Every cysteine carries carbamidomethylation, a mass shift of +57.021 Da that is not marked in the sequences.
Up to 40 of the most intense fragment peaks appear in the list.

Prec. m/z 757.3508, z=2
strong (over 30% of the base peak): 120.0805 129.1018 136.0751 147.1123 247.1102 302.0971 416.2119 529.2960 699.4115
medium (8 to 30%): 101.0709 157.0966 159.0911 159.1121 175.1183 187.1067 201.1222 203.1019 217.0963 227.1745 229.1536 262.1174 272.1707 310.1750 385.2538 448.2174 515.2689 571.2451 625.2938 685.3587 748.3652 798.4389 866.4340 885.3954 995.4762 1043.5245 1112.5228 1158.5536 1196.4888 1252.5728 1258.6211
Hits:
- FNEQELQEWYK 99%
Molecular formula: C70H96N16O22
Explained intensity: 36%
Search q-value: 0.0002
Source protein: Neurocalcin homolog isoform X1 (LOC116305731, A0A6P8IWQ5)
Location: 22-32
Measured neutral mass: 1512.687 Da
Residues whose order the peaks leave open: F1-N2, E3-Q4, L6-Q7, E8-W9
Annotation: 147.1123 = y1; 310.1750 = y2; 625.2938 = y4; 866.4340 = y6; 995.4762 = y7; 1252.5728 = y9; 262.1174 = b2; 129.1018 = y1-H2O; 101.0709 = imm. Q; 120.0805 = imm. F; 136.0751 = imm. Y; 159.0911 = imm. W

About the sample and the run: The material is from Actinia fragacea. Sample details: extract: SDT buffer protein extract, trypsin digest. The digest was prepared with trypsin. MS instrument: Q Exactive HF.